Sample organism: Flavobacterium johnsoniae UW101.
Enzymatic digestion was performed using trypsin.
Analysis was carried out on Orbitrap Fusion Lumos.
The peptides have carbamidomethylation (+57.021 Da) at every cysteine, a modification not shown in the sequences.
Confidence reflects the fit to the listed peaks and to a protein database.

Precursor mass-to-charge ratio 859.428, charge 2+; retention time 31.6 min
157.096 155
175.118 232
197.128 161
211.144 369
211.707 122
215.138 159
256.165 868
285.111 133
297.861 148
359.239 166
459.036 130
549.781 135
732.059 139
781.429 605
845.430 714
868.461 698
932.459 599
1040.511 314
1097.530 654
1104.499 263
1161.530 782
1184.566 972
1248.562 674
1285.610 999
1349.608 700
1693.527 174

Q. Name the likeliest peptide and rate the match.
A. VGVLTSGGDSPGM(+15.99)NAAIR
Certainty: 0.99

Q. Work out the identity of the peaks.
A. 157.096 b2 | 175.118 y1 | 197.128 int(LT-H2O) | 215.138 int(LT) | 256.165 b3 | 359.239 y3 | 781.429 y8-CH4SO | 845.430 y8 | 868.461 y9-CH4SO | 932.459 y9 | 1040.511 y11-CH4SO | 1097.530 y12-CH4SO | 1104.499 y11 | 1161.530 y12 | 1184.566 y13-CH4SO | 1248.562 y13 | 1285.610 y14-CH4SO | 1349.608 y14

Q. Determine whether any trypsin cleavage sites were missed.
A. It has none.

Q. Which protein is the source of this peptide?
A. ATP-dependent 6-phosphofructokinase (pfkA, A5FB25), residues 8 to 25.

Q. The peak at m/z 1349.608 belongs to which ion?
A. The ion observed at m/z 1349.608 is y14. It represents the last 14 residues (TSGGDSPGMNAAIR), charge 1+.